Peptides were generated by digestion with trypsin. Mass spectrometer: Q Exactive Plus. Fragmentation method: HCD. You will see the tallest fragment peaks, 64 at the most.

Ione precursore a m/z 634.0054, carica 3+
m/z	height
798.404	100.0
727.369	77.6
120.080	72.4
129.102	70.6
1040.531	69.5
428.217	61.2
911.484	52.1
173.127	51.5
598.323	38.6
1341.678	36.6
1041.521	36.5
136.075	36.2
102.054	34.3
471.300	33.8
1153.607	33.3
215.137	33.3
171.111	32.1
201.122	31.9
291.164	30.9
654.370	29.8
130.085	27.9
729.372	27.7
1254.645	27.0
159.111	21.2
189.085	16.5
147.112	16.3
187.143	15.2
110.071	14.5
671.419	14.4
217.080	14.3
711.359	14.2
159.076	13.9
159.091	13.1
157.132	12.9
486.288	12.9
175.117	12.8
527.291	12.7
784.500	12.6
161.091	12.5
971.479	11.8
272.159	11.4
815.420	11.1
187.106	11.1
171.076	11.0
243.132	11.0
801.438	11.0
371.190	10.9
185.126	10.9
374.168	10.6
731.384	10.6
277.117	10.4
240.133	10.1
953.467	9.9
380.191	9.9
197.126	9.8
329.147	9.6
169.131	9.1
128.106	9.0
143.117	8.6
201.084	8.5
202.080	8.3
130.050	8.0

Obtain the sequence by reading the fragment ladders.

The precursor at m/z 634.0054, charge 3+, has a neutral mass of 1898.994 Da.

y series, C-terminal end first, starting from the mass of water plus a proton (19.018):
y1 147.112: +128.094 = K
y3 291.164: +144.052 = a gap, perhaps G + S
y4 428.217: +137.053 = H
y5 527.291: +99.074 = V
y6 598.323: +71.032 = A
y7 727.369: +129.046 = E
y8 798.404: +71.035 = A
y9 911.484: +113.080 = L/I
y10 1040.531: +129.047 = E
y11 1153.607: +113.076 = L/I
y12 1254.645: +101.038 = T
y13 1341.678: +87.033 = S
Final y -> MH+: 558.32 = an unassigned stretch

b ladder from the N-terminus, baseline proton = 1.007:
b2 171.111: +170.104 = a gap, perhaps A + V, or G + L/I
b3 272.159: +101.048 = T

The complement of y 1341.678 lies 287.17 from b 272.159: an unassigned stretch

Result: <gap 170.104>T<gap 287.17>STLELAEAVH<gap 144.052>K, incomplete where a mass is shown. Each L may be isoleucine.

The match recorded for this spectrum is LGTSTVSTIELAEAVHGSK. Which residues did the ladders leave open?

The gap of 170.104 is LG, calculated 170.106.
The gap of 287.17 is STV, calculated 287.148.
The gap of 144.052 is GS, calculated 144.053.
Calculated mass 1898.995 Da; observed 1898.994 Da.

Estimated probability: 0.99
What each peak is: y1 = 147.112, y3 = 291.164, y4 = 428.217, y5 = 527.291, y6 = 598.323, y7 = 727.369, y8 = 798.404, y9 = 911.484, y10 = 1040.531, y11 = 1153.607, y12 = 1254.645, y13 = 1341.678, b2 = 171.111, b3 = 272.159, y1-H2O = 129.102, y1-NH3 = 130.085, b8-H2O = 729.372, b10-H2O = 971.479, a2 = 143.117, internal LA-CO = 157.132, internal GT = 159.076, internal VS-CO = 159.111, internal TS-CO = 161.091, internal TS-H2O = 171.076, internal TV-CO = 173.127, internal LA = 185.126, internal VS = 187.106, internal TI-CO = 187.143, internal TS = 189.085, internal TI-H2O = 197.126, internal AE = 201.084, internal TV = 201.122, internal TI = 215.137, internal IE = 243.132, internal AEAV = 371.190, Imm-E = 102.054, Imm-H = 110.071